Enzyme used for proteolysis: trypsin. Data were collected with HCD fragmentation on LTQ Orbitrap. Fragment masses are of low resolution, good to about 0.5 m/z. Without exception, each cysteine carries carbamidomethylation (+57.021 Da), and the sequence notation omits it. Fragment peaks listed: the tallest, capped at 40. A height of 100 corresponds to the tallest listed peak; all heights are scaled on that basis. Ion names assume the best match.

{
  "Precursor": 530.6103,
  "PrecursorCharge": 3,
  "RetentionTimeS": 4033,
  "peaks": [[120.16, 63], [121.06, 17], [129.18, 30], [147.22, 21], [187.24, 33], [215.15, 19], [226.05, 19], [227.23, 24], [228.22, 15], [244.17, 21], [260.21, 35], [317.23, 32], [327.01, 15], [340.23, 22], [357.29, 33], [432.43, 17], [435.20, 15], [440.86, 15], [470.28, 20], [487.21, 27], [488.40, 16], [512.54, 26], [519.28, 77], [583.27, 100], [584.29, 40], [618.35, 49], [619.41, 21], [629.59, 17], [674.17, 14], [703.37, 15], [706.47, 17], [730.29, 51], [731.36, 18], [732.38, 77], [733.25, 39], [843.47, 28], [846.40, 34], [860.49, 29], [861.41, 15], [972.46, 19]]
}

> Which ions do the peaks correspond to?
147.22,y1
260.21,y2
317.23,y3
519.28,y5
618.35,y6
732.38,y7
860.49,y8
674.17,y12++
244.17,b2
470.28,b4
583.27,b5
730.29,b6
972.46,b8
487.21,b8++
129.18,y1-H2O
843.47,y8-NH3
226.05,b2-H2O
120.16,F immonium
584.29,b5 isotope
619.41,y6 isotope
733.25,y7 isotope
861.41,y8 isotope

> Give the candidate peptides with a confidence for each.
1. KDPELFQNVSDGLK (confidence 99%)